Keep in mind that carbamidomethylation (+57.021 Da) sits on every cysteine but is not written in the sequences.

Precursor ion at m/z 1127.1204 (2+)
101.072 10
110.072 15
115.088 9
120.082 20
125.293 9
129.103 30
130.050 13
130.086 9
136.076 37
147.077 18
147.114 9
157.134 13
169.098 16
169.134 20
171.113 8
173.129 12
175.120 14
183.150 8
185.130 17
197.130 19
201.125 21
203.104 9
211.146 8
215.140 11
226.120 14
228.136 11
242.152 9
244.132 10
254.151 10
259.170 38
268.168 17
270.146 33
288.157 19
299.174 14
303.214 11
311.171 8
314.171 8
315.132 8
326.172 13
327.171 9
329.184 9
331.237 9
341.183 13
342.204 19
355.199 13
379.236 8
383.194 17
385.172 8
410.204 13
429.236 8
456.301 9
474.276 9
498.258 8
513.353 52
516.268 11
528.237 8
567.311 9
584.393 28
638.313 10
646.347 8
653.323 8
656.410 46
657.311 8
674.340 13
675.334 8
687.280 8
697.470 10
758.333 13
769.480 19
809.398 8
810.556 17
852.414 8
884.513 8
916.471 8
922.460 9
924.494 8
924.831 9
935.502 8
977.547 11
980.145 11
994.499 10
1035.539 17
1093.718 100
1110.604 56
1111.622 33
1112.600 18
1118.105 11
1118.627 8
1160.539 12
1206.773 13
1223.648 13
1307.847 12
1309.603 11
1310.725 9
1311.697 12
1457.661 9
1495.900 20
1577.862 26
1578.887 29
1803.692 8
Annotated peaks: 129.10 [y1-H2O]; 130.09 [y1-NH3]; 147.11 [y1]; 157.13 [a2]; 185.13 [b2]; 303.21 [y2]; 513.35 [y4]; 584.39 [y5]; 697.47 [y6]; 758.33 [b9]; 810.56 [y7]; 884.51 [y18++]; 977.55 [y20++]; 1093.72 [y10]; 1118.11 [precursor-H2O++]; 1118.63 [precursor-NH3++]; 1160.54 [b13]; 1206.77 [y11]; 1307.85 [y12]; 1495.90 [y14]
Proposed sequence: ALDGESGGASTTLPSVLLAPIRK
How sure: high
Close rivals: n/a
Molecular formula: C98H169N27O33; Intensity explained: 26%; Bonds covered: 13 of 22; Protein: Large ribosomal subunit protein uL4 C-terminal domain-containing protein (AXG93_2779s1090, A0A176W4M1)

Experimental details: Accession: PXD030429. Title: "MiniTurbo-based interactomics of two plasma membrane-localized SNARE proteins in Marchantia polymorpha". Source species: Marchantia polymorpha. Proteins were cut into peptides with trypsin. Data were collected with HCD fragmentation on Q Exactive.